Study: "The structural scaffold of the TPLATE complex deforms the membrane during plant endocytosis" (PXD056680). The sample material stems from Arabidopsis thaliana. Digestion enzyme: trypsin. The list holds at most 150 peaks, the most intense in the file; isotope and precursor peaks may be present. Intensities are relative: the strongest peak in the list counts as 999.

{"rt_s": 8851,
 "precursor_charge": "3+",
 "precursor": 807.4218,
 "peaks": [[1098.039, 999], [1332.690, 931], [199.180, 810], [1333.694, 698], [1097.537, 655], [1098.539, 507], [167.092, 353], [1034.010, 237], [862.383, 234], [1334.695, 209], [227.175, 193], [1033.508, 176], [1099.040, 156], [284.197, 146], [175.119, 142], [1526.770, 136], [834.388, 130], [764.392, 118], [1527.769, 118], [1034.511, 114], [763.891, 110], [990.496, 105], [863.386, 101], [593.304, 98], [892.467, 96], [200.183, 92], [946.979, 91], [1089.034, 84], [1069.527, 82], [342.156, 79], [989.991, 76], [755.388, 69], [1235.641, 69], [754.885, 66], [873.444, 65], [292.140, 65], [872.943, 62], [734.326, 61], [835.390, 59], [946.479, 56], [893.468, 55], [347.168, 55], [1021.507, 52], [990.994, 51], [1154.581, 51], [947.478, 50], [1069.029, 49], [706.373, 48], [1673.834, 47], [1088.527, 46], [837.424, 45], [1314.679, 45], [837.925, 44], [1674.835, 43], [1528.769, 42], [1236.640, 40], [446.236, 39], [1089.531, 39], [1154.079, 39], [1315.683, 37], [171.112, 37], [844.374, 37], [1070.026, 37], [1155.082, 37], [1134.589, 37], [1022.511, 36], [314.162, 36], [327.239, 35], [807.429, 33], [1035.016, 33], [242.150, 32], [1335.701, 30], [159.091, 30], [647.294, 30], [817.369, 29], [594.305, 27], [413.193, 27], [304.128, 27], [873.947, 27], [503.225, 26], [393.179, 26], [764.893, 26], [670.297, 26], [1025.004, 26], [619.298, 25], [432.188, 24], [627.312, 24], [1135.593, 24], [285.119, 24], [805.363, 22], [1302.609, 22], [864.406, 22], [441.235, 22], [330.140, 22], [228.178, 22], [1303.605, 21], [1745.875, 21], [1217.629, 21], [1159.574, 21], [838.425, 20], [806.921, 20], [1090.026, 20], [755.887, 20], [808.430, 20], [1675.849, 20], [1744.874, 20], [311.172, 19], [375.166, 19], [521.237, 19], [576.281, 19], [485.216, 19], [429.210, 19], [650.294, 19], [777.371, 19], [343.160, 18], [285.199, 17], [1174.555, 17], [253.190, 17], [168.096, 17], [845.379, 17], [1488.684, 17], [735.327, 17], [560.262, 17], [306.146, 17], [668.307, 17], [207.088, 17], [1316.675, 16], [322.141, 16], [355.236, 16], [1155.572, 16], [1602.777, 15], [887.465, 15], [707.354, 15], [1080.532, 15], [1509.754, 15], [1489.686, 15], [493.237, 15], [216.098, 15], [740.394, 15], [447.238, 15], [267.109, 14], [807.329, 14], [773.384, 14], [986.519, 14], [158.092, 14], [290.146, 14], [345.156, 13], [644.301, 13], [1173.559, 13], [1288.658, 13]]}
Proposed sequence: LIGASSFAFH[+57.0215]PTLEWIFVGDR (0.90)
Modified residues: carbamidomethylation on H10
Calculated monoisotopic mass: 2419.2325 Da
Mass error: +4.6 ppm
Backbone bonds with an ion: 19 of 20
Neutral mass: 2419.244 Da
Stretches of unproven order: W15-I16
Peaks accounted for: 158.092 y1-NH3 | 159.091 imm W | 171.112 int IG | 175.119 y1 | 199.180 a2 | 200.183 a2 isotope | 216.098 int GAS | 227.175 b2 | 228.178 b2 isotope | 242.150 int IGA | 284.197 b3 | 285.199 b3 isotope | 290.146 y2 | 292.140 int H[+57.0215]P | 304.128 int SSF-H2O | 306.146 int SFA | 314.162 int FH[+57.0215]-CO | 322.141 int SSF | 327.239 a4 | 330.140 y3-NH3 | 342.156 int FH[+57.0215] | 343.160 int FH[+57.0215] isotope | 347.168 y3 | 355.236 b4 | 393.179 int ASSF | 413.193 int AFH[+57.0215] | 429.210 y4-NH3 | 441.235 int PTLE | 446.236 y4 | 447.238 int WIF | 560.262 int FAFH[+57.0215] | 576.281 y5-NH3 | 593.304 y5 | 594.305 y5 isotope | 627.312 int PTLEW | 740.394 int PTLEWI | 754.885 y12-H2O++ | 755.388 y12-H2O++ isotope | 755.887 y12-H2O++ 2nd isotope | 763.891 y12++ | 764.392 y12++ isotope | 764.893 y12++ 2nd isotope | 837.424 y13++ | 837.925 y13++ isotope | 838.425 y13++ 2nd isotope | 872.943 y14++ | 873.444 y14++ isotope | 873.947 y14++ 2nd isotope | 892.467 y7 | 893.468 y7 isotope | 946.479 y15++ | 946.979 y15++ isotope | 947.478 y15++ 2nd isotope | 989.991 y16++ | 990.496 y16++ isotope | 990.994 y16++ 2nd isotope | 1021.507 y8 | 1022.511 y8 isotope | 1025.004 y17-NH3++ | 1033.508 y17++ | 1034.010 y17++ isotope | 1034.511 y17++ 2nd isotope | 1035.016 y17++ 3rd isotope | 1069.029 y18++ | 1069.527 y18++ isotope | 1070.026 y18++ 2nd isotope | 1088.527 y19-H2O++ | 1089.034 y19-NH3++ | 1089.531 y19-NH3++ isotope | 1090.026 y19-NH3++ 2nd isotope | 1097.537 y19++ | 1098.039 y19++ isotope | 1098.539 y19++ 2nd isotope | 1099.040 y19++ 3rd isotope | 1134.589 y9 | 1135.593 y9 isotope | 1154.079 y20++ | 1154.581 y20++ isotope | 1155.082 y20++ 2nd isotope | 1217.629 y10-H2O | 1235.641 y10 | 1236.640 y10 isotope | 1314.679 y11-H2O | 1315.683 y11-H2O isotope | 1316.675 y11-H2O 2nd isotope | 1332.690 y11 | 1333.694 y11 isotope | 1334.695 y11 2nd isotope | 1335.701 y11 3rd isotope | 1509.754 y12-NH3 | 1526.770 y12 | 1527.769 y12 isotope | 1528.769 y12 2nd isotope | 1673.834 y13 | 1674.835 y13 isotope | 1675.849 y13 2nd isotope | 1744.874 y14 | 1745.875 y14 isotope